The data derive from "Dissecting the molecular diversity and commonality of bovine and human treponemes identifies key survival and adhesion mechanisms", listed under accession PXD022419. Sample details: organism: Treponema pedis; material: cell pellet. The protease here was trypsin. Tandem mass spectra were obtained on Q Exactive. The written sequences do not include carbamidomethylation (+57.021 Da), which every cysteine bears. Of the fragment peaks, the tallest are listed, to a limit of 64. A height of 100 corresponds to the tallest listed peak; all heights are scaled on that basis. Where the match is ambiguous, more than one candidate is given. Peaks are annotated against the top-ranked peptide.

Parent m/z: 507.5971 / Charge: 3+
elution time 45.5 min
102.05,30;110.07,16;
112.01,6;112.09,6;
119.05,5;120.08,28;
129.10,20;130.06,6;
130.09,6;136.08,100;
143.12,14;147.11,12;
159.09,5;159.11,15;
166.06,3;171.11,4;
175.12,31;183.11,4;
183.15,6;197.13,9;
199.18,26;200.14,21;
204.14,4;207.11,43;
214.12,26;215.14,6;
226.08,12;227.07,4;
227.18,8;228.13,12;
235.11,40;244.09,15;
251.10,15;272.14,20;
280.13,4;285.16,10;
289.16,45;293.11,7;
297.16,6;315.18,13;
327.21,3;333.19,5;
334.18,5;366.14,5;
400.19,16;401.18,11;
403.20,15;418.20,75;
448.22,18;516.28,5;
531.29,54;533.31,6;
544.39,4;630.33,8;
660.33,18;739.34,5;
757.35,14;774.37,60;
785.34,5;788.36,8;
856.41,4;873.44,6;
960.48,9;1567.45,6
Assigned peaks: 175.12 -> y1 | 289.16 -> y2 | 418.20 -> y3 | 531.29 -> y4 | 660.33 -> y5 | 774.37 -> y6 | 873.44 -> y7 | 960.48 -> y8 | 235.11 -> b2 | 334.18 -> b3 | 448.22 -> b4 | 272.14 -> y2-NH3 | 400.19 -> y3-H2O | 401.18 -> y3-NH3 | 757.35 -> y6-NH3 | 856.41 -> y7-NH3 | 630.33 -> b6-H2O | 207.11 -> a2 | 143.12 -> int AV-CO | 171.11 -> int AV | 200.14 -> int NI-CO | 214.12 -> int VN | 226.08 -> int NE-H2O | 228.13 -> int NI | 244.09 -> int NE | 285.16 -> int AVN | 102.05 -> imm. E | 112.09 -> imm. R-NH3 | 136.08 -> imm. Y
Suggested sequence: YAVNISVNEIENR
Conf.: 99%
Other possibilities: -
PTMs: none; Chemical formula: C65H105N19O23; Calculated mass: 1519.7631 Da; Precursor mass error: +4.2 ppm; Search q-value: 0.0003; From protein: Rhodanese-like protein (TPE_1762, S6A497); Neutral mass: 1519.769 Da; Stretches of unproven order: Y1-A2